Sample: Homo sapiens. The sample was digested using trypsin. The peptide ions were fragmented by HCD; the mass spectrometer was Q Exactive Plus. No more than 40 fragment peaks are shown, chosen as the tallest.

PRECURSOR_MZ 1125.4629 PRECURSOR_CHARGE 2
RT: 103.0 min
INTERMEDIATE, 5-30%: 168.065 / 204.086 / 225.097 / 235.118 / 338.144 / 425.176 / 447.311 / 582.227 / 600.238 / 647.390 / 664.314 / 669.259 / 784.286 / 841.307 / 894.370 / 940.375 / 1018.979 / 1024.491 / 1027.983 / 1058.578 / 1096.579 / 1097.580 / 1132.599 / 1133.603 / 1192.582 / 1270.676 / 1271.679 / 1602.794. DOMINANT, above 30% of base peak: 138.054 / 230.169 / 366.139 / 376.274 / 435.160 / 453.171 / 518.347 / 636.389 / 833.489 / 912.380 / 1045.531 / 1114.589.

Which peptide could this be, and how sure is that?
[Acetyl]-ADHSFS[Phospho]DGVPS[Phospho]DSVEAAK[TMT6plex]
Probability correct: 0.95
Close rivals: none

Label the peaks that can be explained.
mz,ion
225.10,int(HS)
230.17,cleaved tag
338.14,a3
366.14,b3
376.27,y1
425.18,a4
435.16,b4-H2O
447.31,y2
453.17,b4
518.35,y3
582.23,b5-H2O
600.24,b5
647.39,y4
669.26,b6-H3PO4
784.29,b7-H3PO4
833.49,y6
841.31,b8-H3PO4
940.38,b9-H3PO4
1114.59,y9-H3PO4
1270.68,y11-H3PO4

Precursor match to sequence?
The m/z calculates to 1125.4637, so the error is -0.8 ppm.

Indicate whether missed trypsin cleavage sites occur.
Missed cleavages: none.